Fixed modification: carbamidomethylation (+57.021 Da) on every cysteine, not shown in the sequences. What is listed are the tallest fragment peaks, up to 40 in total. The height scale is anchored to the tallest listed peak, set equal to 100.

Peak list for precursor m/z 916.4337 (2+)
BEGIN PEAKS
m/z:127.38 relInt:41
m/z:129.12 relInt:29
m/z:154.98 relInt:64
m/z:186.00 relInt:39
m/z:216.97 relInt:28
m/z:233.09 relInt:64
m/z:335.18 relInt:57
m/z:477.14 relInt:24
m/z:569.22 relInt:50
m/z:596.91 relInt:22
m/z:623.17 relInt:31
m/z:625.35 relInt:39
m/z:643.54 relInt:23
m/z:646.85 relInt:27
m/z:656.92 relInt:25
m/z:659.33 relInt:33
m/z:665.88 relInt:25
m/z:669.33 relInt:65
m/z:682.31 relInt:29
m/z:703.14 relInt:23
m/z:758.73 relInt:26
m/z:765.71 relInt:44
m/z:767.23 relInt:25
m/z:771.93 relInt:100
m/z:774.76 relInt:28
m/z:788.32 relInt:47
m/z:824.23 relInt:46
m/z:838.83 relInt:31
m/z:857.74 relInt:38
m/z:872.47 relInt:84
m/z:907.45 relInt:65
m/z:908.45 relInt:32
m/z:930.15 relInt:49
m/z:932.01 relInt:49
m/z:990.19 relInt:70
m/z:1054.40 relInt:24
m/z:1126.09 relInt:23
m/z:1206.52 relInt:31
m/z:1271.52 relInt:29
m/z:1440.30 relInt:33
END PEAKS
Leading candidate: GPFPYTDM(+15.99)PQIYASTK, strong
Modified residues: oxidation on M8 | Formula: C84H122N18O26S | Theoretical neutral mass: 1830.8498 Da | Bond coverage: 6 of 15 | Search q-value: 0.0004 | Source protein: Glycosyl transferase, family 2 (Tery_1492, Q115P5) | Observed mass: 1830.853 Da | Order not fixed by the main ion series: G1-P2, P4-D7, M8-Q10, Y12-A13, S14-K16
Marked peaks: 335.18 -> y(3), 569.22 -> y(5), 682.31 -> y(6), 1054.40 -> y(9), 765.71 -> y(13)²⁺, 154.98 -> b(2), 129.12 -> y(1)-H2O

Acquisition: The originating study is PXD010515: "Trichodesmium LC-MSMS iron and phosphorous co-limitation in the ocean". Source organism: Trichodesmium erythraeum IMS101. Sample details: strain: IMS101. The digesting enzyme was trypsin. The data come from Orbitrap Fusion. Low-resolution MS/MS; allow 0.5 m/z on fragment masses.